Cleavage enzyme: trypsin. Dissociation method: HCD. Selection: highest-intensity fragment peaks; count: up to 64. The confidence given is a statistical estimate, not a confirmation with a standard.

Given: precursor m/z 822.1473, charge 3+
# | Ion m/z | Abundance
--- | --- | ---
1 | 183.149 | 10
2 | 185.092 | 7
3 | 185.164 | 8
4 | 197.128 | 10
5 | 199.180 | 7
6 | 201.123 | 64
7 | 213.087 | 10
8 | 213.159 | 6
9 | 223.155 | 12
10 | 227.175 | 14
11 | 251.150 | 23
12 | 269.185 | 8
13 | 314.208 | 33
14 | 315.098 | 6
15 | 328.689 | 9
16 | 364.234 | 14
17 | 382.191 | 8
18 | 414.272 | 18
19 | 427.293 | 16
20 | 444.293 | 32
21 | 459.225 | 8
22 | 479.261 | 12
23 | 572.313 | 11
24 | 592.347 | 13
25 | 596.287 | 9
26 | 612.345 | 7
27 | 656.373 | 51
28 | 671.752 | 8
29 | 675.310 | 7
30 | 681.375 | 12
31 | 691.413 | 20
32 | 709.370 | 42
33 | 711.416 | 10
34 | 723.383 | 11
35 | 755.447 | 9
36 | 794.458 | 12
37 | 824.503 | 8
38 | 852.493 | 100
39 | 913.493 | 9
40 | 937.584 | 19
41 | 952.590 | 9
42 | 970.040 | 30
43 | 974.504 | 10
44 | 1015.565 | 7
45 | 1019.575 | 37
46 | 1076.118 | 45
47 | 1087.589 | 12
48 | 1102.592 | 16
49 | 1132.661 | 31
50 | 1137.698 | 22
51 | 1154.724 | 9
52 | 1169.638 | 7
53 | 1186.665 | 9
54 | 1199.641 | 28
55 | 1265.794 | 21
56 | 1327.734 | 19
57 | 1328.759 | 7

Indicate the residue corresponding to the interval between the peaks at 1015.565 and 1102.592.
Observed difference: 87.027. Matching residue: serine (S). Residue mass: 87.032.

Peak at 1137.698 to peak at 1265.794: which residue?
The match is lysine (K): gap 128.096, residue mass 128.095.

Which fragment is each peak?
444.293 [y4]; 656.373 [y6]; 328.689 [y6++]; 755.447 [y7]; 852.493 [y8]; 1015.565 [y9]; 1102.592 [y10]; 1199.641 [y11]; 1327.734 [y12]; 913.493 [y16++]; 970.040 [y17++]; 1019.575 [y18++]; 1076.118 [y19++]; 1132.661 [y20++]; 201.123 [b2]; 314.208 [b3]; 427.293 [b4]; 1137.698 [b10]; 1265.794 [b11]; 185.092 [int(PS)]; 185.164 [int(LV-CO)]; 197.128 [int(PV)]; 199.180 [int(II-CO)]; 213.087 [int(PD)]; 213.159 [int(LV)]; 227.175 [int(II)]

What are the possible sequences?
1. SIILVLNRLDKPSYPVPDLVGR - 0.99